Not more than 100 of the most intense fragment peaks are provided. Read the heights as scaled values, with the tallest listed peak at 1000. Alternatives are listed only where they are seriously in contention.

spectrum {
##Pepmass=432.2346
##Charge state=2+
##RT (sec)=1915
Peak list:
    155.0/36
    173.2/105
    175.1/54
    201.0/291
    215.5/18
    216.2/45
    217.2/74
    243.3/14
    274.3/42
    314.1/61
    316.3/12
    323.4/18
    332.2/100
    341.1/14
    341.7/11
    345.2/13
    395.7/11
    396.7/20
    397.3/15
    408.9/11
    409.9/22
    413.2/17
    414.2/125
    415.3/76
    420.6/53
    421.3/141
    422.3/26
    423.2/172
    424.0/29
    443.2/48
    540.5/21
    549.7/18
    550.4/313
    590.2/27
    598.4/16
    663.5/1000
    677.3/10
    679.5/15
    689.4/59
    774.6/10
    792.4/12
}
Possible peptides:
#1 AELEFVR | very strong
Molecular formula: C39H62N10O12; Calculated monoisotopic mass: 862.4549 Da; Precursor mass error: -0.3 ppm; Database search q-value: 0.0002
Peak annotations: 173.2 (a(2)) | 175.1 (y(1)) | 201.0 (b(2)) | 274.3 (y(2)) | 314.1 (b(3)) | 332.2 (y(5)++) | 421.3 (y(3)) | 422.3 (y(3) 13C) | 423.2 (p-H2O++) | 443.2 (b(4)) | 550.4 (y(4)) | 590.2 (b(5)) | 663.5 (y(5)) | 689.4 (b(6))

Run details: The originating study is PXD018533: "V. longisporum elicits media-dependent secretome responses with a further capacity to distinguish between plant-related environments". Source species: Verticillium longisporum. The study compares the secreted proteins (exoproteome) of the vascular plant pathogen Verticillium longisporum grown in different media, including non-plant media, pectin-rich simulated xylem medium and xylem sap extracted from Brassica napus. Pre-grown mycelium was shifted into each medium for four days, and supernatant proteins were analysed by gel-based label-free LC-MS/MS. Sample conditions: strain: Vl43; material: culture supernatant (exoproteome); medium: simulated xylem medium; time: 4 days in test medium after 4 days pre-culture. The digesting enzyme was trypsin. Tandem mass spectra were obtained on LTQ Orbitrap Velos by means of CID fragmentation. Fragment tolerance: 0.5 m/z.